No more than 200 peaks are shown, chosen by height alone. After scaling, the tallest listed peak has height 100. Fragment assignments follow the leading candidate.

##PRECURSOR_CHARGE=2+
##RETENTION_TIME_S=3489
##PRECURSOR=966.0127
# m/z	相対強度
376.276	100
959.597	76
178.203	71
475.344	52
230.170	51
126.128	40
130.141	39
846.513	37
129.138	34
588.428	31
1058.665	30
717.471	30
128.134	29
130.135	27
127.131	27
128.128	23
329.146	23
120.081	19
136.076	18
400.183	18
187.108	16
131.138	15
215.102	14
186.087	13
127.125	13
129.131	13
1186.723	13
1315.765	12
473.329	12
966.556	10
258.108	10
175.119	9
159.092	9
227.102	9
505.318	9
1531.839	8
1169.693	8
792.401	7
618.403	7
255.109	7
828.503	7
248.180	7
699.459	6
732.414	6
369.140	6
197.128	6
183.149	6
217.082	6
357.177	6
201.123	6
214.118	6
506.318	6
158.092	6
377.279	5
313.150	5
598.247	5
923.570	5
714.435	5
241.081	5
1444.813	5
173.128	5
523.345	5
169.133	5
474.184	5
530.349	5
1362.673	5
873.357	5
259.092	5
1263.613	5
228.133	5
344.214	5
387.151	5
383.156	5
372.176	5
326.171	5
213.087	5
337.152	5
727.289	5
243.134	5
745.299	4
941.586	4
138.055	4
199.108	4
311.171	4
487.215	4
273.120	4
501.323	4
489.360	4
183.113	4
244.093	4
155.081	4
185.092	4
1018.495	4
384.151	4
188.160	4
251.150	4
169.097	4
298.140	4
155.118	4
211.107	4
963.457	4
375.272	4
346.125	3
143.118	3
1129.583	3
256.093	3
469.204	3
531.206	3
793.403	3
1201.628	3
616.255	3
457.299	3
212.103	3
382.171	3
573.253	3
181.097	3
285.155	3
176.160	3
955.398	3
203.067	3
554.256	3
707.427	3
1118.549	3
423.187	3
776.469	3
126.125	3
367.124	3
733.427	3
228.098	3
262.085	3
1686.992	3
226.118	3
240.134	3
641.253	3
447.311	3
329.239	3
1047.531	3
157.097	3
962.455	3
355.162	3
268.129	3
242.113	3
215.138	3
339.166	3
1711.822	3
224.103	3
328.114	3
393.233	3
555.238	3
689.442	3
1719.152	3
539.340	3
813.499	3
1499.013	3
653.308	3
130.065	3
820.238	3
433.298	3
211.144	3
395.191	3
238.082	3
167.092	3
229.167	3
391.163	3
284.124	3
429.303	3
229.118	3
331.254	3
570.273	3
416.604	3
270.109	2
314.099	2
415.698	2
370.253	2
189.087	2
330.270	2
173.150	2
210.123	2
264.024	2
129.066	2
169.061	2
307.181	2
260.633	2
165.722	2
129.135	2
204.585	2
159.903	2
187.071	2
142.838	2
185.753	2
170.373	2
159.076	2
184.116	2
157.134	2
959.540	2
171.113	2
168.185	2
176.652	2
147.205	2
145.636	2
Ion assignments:
376.276: y1 +K(+229.16)
475.344: y2 +V
588.428: y3 +I
717.471: y4 +E
846.513: y5 +E
959.597: y6 +L
1058.665: y7 +V
1186.723: y8 +Q
1315.765: y9 +E
1444.813: y10 +E
1531.839: y11 +S
215.102: b2 +DV
329.146: b3 +N
400.183: b4 +A
487.215: b5 +S
616.255: b6 +E
745.299: b7 +E
873.357: b8 +Q
699.459: y4-18
828.503: y5-18
941.586: y6-18
1169.693: y8-17
382.171: b4-18
383.156: b4-17
469.204: b5-18
598.247: b6-18
727.289: b7-18
955.398: b9-17
187.108: a2
158.092: internal NA-28
159.076: internal AS
186.087: internal NA
189.087: internal SE-28
214.118: internal VN
215.138: internal LE-28
217.082: internal SE
228.133: internal QV
241.081: internal EE-18
243.134: internal LE
255.109: internal NAS-18
258.108: internal EQ
259.092: internal EE
273.120: internal NAS
285.155: internal VNA
328.114: internal SEE-18
339.166: internal EQV-18
346.125: internal SEE
357.177: internal EQV
369.140: internal EEQ-18
372.176: internal LEE
387.151: internal EEQ
474.184: internal SEEQ
230.170: tag ion
126.125: reporter
126.128: reporter
127.125: reporter
127.131: reporter
128.128: reporter
128.134: reporter
129.131: reporter
129.135: reporter
129.138: reporter
130.135: reporter
130.141: reporter
131.138: reporter
377.279: y1 isotope
Interpretation: DVNASEEQVLEEIVK(+229.16)
Match probability: 0.99
Theoretical neutral mass: 1930.0098 Da
Precursor error: +0.5 ppm
Share of listed intensity explained: 62%
Protein match: Acyl-CoA synthetase short-chain family member 3, mitochondrial (Acss3, Q14DH7)
Residues: 602-616
Organism: Mus musculus
Neutral mass: 1930.011 Da
Order taken from the database: D1-V2

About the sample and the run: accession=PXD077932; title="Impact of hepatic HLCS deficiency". The sample was obtained from Mus musculus. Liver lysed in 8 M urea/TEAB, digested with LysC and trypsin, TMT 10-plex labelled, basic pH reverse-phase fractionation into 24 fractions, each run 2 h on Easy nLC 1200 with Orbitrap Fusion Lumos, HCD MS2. Protein digestion was performed with trypsin. Acquired on Orbitrap Fusion Lumos with HCD.